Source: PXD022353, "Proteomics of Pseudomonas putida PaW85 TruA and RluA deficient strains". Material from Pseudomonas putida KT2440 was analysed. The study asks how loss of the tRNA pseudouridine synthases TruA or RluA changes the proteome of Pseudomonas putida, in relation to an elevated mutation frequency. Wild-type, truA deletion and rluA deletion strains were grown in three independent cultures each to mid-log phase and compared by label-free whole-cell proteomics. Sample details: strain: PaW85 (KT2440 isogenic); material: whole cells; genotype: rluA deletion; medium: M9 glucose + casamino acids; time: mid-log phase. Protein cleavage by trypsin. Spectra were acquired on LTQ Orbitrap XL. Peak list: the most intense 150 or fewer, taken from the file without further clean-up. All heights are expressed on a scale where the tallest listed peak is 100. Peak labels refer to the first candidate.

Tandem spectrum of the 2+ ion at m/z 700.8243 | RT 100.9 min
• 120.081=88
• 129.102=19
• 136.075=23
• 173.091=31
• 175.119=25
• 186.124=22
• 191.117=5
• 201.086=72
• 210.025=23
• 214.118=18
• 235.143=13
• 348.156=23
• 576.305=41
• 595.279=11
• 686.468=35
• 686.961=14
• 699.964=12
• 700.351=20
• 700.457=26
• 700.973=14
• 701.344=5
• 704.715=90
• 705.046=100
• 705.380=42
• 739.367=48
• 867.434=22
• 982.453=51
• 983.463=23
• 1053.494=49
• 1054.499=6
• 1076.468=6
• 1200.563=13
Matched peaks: Imm-F (120.081), Imm-Y (136.075), a2 (173.091), y1 (175.119), b2 (201.086), b3 (348.156), y5 (576.305), y6 (739.367), y7 (867.434), y8 (982.453), y8 isotope (983.463), y9 (1053.494), y9 isotope (1054.499), y10 (1200.563)
Candidate sequences: {"AEFADQYSNSIR": "secure, 99%"}
Precursor error: -2.0 ppm
Share of listed intensity explained: 52%
Backbone bonds with an ion: 7 of 11
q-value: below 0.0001
Protein match: Flagellar hook protein FlgE (flgE, Q88ER5)
Residues: 37-48
Observed mass: 1399.634 Da